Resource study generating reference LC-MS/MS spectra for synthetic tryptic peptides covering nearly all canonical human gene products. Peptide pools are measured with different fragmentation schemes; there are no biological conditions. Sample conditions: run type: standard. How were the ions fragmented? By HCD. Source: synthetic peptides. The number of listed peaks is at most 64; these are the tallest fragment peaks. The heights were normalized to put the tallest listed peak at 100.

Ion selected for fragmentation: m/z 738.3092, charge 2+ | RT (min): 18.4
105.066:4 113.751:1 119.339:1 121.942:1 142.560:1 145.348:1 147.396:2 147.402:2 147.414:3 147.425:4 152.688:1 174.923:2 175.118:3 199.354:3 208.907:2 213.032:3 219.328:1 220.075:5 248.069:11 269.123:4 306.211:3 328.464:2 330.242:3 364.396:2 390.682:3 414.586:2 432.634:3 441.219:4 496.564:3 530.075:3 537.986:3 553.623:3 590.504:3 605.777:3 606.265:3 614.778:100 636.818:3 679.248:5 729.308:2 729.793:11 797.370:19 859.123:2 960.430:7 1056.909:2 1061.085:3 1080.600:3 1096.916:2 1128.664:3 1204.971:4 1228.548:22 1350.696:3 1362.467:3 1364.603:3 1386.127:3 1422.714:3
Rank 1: SC[Carbamidomethyl]PGNYPMQHER
Certainty: 90%
Elemental formula: C60H90N20O20S2
Precursor error: -2.9 ppm
Share of listed intensity explained: 67%
Bonds covered: 5 of 11
Observed mass: 1474.604 Da
Residues whose order the peaks leave open: S1-C2, P3-N5, P7-Q9, H10-E11
Assigned peaks: 175.118 = y1, 220.075 = a2, 248.069 = b2, 269.123 = int(PGN), 441.219 = y3, 605.777 = y10-H2O++, 606.265 = y10-NH3++, 614.778 = y10++, 679.248 = b6, 729.308 = precursor-H2O++, 729.793 = precursor-NH3++, 797.370 = y6, 960.430 = y7, 1228.548 = y10